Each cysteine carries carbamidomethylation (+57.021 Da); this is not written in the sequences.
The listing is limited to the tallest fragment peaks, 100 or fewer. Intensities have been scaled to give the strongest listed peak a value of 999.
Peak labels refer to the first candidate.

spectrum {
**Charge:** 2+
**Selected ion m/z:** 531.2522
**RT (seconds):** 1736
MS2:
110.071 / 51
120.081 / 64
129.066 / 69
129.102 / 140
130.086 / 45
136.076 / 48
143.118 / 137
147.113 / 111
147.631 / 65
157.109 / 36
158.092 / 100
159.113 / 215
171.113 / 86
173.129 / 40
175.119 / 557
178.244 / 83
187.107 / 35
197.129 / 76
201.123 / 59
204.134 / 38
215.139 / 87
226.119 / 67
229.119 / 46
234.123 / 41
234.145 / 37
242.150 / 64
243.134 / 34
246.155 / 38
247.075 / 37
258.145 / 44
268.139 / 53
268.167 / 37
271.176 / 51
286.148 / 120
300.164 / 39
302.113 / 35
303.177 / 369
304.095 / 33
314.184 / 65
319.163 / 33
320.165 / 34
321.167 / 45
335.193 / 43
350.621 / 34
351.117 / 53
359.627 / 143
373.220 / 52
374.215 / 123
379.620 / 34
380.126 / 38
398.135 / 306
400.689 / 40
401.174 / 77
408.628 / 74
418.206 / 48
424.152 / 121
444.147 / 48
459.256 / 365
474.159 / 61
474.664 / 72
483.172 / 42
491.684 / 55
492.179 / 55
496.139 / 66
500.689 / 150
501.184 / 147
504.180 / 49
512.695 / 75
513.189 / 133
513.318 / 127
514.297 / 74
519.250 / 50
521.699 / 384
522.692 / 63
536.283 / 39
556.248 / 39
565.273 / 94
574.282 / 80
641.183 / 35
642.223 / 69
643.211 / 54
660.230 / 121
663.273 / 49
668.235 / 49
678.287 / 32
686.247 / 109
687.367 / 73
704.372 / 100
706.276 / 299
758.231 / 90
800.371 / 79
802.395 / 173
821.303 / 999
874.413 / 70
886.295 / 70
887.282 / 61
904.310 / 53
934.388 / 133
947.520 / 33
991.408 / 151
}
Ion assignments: 147.113 is y1 +K, 234.145 is y2 +S, 459.256 is y4 +PQ, 574.282 is y5 +D, 687.367 is y6 +L, 802.395 is y7 +D, 129.066 is b2 +AG, 129.102 is y1-H2O, 130.086 is y1-NH3
Sequence: AGMDLDPQSK (prob. 90%)
Molecular formula: C43H72N12O17S; Matched intensity: 11%; Backbone bonds with an ion: 7 of 9; Residues the ladder does not order: A1-G2, P7-Q8

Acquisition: Species of origin: Moorella thermoacetica ATCC 39073. Recorded for this sample: strain: ATCC 39073. Protein cleavage by trypsin. The spectra come from Orbitrap Fusion Lumos, and fragmentation was by HCD.